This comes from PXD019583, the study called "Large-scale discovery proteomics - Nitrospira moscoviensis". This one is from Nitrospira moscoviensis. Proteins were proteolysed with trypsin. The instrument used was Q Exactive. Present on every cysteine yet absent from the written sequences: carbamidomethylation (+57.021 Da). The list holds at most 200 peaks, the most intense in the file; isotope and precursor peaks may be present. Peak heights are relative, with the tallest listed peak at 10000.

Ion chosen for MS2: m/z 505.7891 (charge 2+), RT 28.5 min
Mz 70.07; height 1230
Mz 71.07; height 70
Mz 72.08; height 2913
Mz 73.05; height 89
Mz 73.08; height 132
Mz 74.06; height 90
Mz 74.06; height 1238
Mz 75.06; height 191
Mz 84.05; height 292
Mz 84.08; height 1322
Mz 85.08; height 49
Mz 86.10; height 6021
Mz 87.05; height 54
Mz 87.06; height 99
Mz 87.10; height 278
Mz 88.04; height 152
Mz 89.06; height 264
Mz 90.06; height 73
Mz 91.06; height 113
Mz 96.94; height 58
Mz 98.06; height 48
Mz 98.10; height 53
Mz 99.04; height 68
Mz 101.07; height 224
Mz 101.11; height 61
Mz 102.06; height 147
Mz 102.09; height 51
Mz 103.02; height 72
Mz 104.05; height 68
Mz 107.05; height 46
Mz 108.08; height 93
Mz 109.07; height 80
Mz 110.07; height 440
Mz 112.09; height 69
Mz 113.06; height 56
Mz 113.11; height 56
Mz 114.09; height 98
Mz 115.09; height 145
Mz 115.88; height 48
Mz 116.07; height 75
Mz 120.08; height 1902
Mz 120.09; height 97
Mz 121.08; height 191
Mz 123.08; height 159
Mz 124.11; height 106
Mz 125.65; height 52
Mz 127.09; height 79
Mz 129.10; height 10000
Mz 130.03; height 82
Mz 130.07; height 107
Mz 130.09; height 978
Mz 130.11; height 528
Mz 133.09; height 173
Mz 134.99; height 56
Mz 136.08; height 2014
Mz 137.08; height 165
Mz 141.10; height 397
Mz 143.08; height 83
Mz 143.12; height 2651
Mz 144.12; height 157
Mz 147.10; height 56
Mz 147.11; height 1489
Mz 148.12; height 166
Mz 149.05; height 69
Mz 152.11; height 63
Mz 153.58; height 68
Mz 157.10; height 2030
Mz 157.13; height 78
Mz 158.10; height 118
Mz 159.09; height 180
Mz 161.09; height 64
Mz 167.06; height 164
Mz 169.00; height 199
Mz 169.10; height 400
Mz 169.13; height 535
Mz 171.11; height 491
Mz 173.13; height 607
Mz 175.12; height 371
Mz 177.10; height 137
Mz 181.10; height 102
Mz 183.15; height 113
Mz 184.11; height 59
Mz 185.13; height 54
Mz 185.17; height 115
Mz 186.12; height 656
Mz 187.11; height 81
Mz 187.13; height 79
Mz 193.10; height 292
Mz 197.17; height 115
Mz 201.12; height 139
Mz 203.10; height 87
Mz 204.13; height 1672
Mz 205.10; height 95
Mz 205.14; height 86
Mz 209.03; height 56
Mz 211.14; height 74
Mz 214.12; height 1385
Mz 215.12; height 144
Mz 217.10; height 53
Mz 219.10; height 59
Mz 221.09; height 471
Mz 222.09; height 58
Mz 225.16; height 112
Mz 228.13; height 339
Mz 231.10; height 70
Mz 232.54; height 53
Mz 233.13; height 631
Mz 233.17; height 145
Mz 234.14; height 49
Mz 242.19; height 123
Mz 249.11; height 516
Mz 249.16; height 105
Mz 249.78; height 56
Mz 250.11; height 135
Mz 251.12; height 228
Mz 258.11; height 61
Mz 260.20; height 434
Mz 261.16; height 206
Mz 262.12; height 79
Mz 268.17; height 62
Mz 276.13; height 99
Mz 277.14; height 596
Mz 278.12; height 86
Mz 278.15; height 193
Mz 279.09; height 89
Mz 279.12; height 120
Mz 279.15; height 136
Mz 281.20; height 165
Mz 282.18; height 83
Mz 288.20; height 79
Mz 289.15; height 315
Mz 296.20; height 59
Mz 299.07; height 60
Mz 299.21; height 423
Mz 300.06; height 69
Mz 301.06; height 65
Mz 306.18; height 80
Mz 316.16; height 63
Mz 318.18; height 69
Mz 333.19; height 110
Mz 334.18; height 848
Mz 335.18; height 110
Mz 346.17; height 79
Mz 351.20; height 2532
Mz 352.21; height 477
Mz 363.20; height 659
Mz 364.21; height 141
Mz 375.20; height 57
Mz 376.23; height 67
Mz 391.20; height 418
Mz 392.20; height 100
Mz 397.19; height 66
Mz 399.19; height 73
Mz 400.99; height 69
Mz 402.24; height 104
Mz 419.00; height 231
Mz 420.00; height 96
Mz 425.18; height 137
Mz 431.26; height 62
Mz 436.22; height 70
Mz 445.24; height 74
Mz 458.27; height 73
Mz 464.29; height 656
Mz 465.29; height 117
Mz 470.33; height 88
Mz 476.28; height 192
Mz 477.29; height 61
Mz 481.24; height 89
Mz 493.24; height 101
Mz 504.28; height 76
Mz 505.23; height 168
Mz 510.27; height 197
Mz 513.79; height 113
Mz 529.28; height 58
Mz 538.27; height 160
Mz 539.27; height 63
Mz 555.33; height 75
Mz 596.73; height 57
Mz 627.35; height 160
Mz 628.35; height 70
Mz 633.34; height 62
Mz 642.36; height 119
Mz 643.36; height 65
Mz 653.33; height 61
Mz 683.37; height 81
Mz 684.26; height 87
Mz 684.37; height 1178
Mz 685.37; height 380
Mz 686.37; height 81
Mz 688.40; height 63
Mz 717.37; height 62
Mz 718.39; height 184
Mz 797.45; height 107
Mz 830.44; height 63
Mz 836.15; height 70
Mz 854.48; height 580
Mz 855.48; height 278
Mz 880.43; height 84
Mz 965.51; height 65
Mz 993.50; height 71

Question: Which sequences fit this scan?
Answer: GVGIGYIFGK (99%)

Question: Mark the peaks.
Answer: 72.08 imm(V), 73.08 imm(V) isotope, 84.08 imm(K-NH3), 85.08 imm(K-NH3) isotope, 86.10 imm(L/I), 87.10 imm(L/I) isotope, 101.11 imm(K), 120.08 imm(F), 121.08 imm(F) isotope, 129.10 a2, 130.09 y1-NH3, 136.08 imm(Y), 137.08 imm(Y) isotope, 143.12 internal GI-CO, 144.12 internal GI-CO isotope, 147.11 y1, 148.12 y1 isotope, 157.10 b2, 158.10 b2 isotope, 171.11 internal GI, 177.10 internal FG-CO, 186.12 a3, 187.11 y2-NH3, 187.13 a3 isotope, 193.10 internal GY-CO, 204.13 y2, 205.10 internal FG, 205.14 y2 isotope, 214.12 b3, 215.12 b3 isotope, 221.09 internal GY, 222.09 internal GY isotope, 228.13 internal GIG, 233.17 internal IF-CO, 261.16 internal IF, 318.18 internal IFG, 333.19 y3-H2O, 334.18 y3-NH3, 335.18 y3-NH3 isotope, 351.20 y3, 352.21 y3 isotope, 391.20 internal GIGY, 392.20 internal GIGY isotope, 464.29 y4, 465.29 y4 isotope, 481.24 internal GYIF, 529.28 b6-H2O, 627.35 y5, 628.35 y5 isotope, 642.36 b7-H2O, 643.36 b7-H2O isotope, 684.37 y6, 685.37 y6 isotope, 686.37 y6 2nd isotope, 797.45 y7, 854.48 y8, 855.48 y8 isotope

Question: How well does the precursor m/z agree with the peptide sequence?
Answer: The deviation from the calculated m/z of 505.7871 is +3.9 ppm.

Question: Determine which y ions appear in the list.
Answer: y1, y2, y3, y4, y5, y6, y7 and y8.